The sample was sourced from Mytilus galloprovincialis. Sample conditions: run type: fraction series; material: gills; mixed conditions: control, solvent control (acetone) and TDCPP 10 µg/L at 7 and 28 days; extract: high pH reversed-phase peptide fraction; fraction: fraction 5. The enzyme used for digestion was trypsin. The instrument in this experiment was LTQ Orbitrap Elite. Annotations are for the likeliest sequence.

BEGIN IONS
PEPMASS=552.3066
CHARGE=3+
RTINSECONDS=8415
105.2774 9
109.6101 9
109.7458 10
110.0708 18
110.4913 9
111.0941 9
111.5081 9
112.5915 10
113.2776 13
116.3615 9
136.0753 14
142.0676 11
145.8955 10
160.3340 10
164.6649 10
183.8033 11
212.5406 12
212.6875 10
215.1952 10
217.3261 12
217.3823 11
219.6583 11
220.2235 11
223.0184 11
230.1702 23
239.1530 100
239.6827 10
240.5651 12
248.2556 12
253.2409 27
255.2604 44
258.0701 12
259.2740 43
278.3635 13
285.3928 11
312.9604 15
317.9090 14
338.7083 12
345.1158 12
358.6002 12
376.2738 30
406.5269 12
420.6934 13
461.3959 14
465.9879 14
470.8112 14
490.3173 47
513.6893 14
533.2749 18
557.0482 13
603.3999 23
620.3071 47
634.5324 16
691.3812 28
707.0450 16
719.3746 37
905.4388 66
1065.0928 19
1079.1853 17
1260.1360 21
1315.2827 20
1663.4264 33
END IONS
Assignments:
ion	m/z
y1 +K(+229.16)	376.2738
y2 +N	490.3173
y3 +L	603.3999
b3 +(+229.16)-SSE	533.2749
b4 +S	620.3071
b5 +V	719.3746
b7 +AD	905.4388
a5	691.3812
intact tag	230.1702
ID: (+229.16)-SSESVADFLNK(+229.16)
Match confidence: firm
Chemical formula: C67[13C]8H121N15[15N]2O24
Precursor error: +0.0 ppm
Share of listed intensity explained: 27%
Bond coverage: 7 of 10
Organism: Mytilus galloprovincialis
Stretches of unproven order: S1-E3, A6-D7